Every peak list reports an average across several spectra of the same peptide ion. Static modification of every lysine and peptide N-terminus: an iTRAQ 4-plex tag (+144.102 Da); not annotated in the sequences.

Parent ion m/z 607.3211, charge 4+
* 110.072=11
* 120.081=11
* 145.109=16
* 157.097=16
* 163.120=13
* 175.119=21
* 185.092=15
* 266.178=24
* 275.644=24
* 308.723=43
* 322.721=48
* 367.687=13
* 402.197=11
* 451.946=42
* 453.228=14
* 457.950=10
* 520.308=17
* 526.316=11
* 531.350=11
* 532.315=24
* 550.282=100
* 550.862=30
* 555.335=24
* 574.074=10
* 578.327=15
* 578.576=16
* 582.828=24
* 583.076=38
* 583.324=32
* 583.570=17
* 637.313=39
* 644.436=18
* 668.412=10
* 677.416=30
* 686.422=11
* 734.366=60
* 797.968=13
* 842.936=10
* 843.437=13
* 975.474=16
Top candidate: NKLPSKPSS(+79.97)PGSPSPMFR (55%) or NKLPSKPSSPGS(+79.97)PSPMFR (25%) or NKLPSKPS(+79.97)SPGSPSPMFR (15%)
Positional isomers that this scan does not fully resolve.
Peaks accounted for for the first candidate:
* 110.072=11 "none"
* 120.081=11 "F immonium"
* 145.109=16 "intact tag"
* 157.097=16 "internal PS-CO"
* 163.120=13 "none"
* 175.119=21 "y1"
* 185.092=15 "internal PS"
* 266.178=24 "b2^2+"
* 275.644=24 "y4^2+"
* 308.723=43 "none"
* 322.721=48 "b3^2+"
* 367.687=13 "y6^2+"
* 402.197=11 "y7-H2O^2+"
* 451.946=42 "none"
* 453.228=14 "y3"
* 457.950=10 "none"
* 520.308=17 "none"
* 526.316=11 "none"
* 531.350=11 "b2"
* 532.315=24 "none"
* 550.282=100 "y4"
* 550.862=30 "b6^2+"
* 555.335=24 "none"
* 574.074=10 "none"
* 578.327=15 "none"
* 578.576=16 "none"
* 582.828=24 "precursor-H3PO4^4+"
* 583.076=38 "precursor-H3PO4^4+ isotope"
* 583.324=32 "precursor-H3PO4^4+ 2nd isotope"
* 583.570=17 "precursor-H3PO4^4+ 3rd isotope"
* 637.313=39 "y5"
* 644.436=18 "b3"
* 668.412=10 "none"
* 677.416=30 "b9-H3PO4^2+"
* 686.422=11 "none"
* 734.366=60 "y6"
* 797.968=13 "b12-H3PO4^2+"
* 842.936=10 "y15-H3PO4^2+"
* 843.437=13 "y15-H3PO4^2+ isotope"
* 975.474=16 "y9"

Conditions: The origin of the sample is Mus musculus. Fragmentation by HCD.